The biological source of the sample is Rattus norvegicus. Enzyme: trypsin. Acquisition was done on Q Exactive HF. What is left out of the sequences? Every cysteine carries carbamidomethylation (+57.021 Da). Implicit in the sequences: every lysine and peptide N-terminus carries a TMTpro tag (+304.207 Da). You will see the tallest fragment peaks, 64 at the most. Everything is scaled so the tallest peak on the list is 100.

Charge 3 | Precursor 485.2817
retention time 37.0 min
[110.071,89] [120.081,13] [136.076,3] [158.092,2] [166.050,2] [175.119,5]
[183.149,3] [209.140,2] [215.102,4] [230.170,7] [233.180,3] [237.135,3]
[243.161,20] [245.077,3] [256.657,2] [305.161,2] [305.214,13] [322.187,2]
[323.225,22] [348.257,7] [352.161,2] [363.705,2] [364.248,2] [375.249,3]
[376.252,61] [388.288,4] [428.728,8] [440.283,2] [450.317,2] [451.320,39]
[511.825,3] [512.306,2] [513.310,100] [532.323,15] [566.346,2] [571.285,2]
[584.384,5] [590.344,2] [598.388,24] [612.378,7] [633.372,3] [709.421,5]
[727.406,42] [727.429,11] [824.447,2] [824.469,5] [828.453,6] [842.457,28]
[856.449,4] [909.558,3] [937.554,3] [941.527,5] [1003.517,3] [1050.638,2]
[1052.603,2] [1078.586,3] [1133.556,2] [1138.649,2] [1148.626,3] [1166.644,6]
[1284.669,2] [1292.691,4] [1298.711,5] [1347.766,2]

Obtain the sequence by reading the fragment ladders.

The precursor appears at m/z 485.2817 with charge 3+; its neutral mass is 1452.823 Da.

y-ion series, C-terminus onward, starting at 19.018 (water plus a proton):
y1 451.320: +432.302 = K(+304.21)
y2 598.388: +147.068 = F
y3 727.429: +129.041 = E
y4 842.457: +115.028 = D
y5 941.527: +99.070 = V
y6 1078.586: +137.059 = H
From the final y ion to the full peptide (MH+): 375.24 = A with the terminal +304.21

b fragments, read from the N-terminus, starting with one proton (1.007):
b1 376.252: +375.245 = A with the terminal +304.21
b2 513.310: +137.058 = H
b3 612.378: +99.068 = V
b4 727.406: +115.028 = D
b5 856.449: +129.043 = E
b6 1003.517: +147.068 = F
Delta mass, final b ion to full peptide (MH+ minus water): 432.30 = K(+304.21)

The spectrum matches AHVDEFK, whose calculated mass is 1452.822 Da.

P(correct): 99%
Assigned peaks: [(451.320, "y1"), (598.388, "y2"), (727.429, "y3"), (842.457, "y4"), (941.527, "y5"), (1078.586, "y6"), (376.252, "b1"), (513.310, "b2"), (612.378, "b3"), (727.406, "b4"), (856.449, "b5"), (428.728, "b5²⁺"), (1003.517, "b6"), (709.421, "y3-H2O"), (824.447, "y4-H2O"), (348.257, "a1"), (584.384, "a3"), (828.453, "a5"), (209.140, "HV-CO internal"), (215.102, "VD internal"), (237.135, "HV internal"), (245.077, "DE internal"), (352.161, "HVD internal"), (110.071, "immonium H"), (120.081, "immonium F"), (305.214, "intact tag")]